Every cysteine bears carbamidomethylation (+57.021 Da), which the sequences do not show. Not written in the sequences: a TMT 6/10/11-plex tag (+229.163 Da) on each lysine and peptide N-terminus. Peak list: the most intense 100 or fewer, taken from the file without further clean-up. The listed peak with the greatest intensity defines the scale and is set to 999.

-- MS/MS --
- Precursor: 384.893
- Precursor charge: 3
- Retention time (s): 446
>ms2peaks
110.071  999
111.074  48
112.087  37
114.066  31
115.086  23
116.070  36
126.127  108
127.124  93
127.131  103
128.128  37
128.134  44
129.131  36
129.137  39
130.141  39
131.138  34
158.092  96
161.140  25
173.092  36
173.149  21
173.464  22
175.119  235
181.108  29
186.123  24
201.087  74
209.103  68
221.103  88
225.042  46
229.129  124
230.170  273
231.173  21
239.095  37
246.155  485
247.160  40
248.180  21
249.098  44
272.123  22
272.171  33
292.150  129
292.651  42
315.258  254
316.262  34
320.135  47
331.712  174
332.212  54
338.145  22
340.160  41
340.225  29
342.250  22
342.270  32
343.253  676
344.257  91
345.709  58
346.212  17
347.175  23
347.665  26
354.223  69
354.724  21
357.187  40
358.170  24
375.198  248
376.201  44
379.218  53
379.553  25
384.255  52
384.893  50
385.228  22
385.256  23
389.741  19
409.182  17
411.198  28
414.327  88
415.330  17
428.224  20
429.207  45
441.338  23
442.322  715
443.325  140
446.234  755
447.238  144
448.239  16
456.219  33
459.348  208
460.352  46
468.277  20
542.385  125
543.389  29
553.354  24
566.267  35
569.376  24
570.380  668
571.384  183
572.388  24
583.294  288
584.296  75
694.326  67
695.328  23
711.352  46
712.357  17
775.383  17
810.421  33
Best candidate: IVQHAEAR, probability 0.99
PTMs: only the fixed ones | Bond coverage: 7 of 7 | Protein: L-lactate dehydrogenase (cytochrome) (CTHT_0032370, G0S561) | Order not shown by the fragments: none
Peaks accounted for: 110.07: immonium H; 446.23: y4; 442.32: b2; 343.25: b1; 570.38: b3; 246.16: y2; 583.29: y5; 230.17: whole tag; 315.26: a1; 375.20: y3; 175.12: y1; 571.38: b3 13C; 447.24: y4 13C; 443.33: b2 13C; 292.15: y5++; 542.39: a3; 229.13: y2-NH3; 126.13: reporter ion; 127.13: reporter ion; 158.09: y1-NH3; 127.12: reporter ion; 344.26: b1 13C; 414.33: a2; 584.30: y5 13C; 201.09: int. AE; 354.22: b4++; 209.10: int. HA; 694.33: y6-NH3; 345.71: b4-NH3++; 379.22: precursor-NH3+++; 384.89: precursor+++; 111.07: immonium H 13C; 320.14: int. HAE-H2O; 711.35: y6; 429.21: y4-NH3; 128.13: reporter ion; 376.20: y3 13C; 292.65: y5++ 13C; 247.16: y2 13C; 357.19: y3-H2O; 129.14: reporter ion; 130.14: reporter ion; 128.13: reporter ion; 112.09: immonium R-NH3; 173.09: int. AE-CO; 129.13: reporter ion; 566.27: y5-NH3; 131.14: reporter ion; 316.26: a1 13C; 810.42: y7; 181.11: int. HA-CO; 543.39: a3 13C; 347.67: y6-NH3++; 379.55: precursor-NH3+++ 13C; 358.17: y3-NH3; 572.39: b3 13C2; 553.35: b3-NH3; 695.33: y6-NH3 13C; 347.18: y6-H2O++; 385.23: precursor+++ 13C; 338.15: int. HAE; 272.12: int. AEA; 354.72: b4++ 13C; 231.17: whole tag 13C; 428.22: y4-H2O; 389.74: b5++; 415.33: a2 13C; 409.18: int. HAEA; 712.36: y6 13C; 346.21: b4-NH3++ 13C; 448.24: y4 13C2

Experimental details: Origin (species): Thermochaetoides thermophila. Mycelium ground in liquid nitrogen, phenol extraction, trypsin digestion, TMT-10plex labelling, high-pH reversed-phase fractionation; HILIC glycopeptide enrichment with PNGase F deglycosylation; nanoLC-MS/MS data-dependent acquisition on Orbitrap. The sample: strain: CGMCC 3.17990; material: mycelium; medium: CCM medium; time: 3 days growth; temperature: 30, 50 and 55 °C mixed in one TMT set; fraction: 1. Digestion was done with trypsin. Note that the data were acquired on Q Exactive Plus with HCD fragmentation.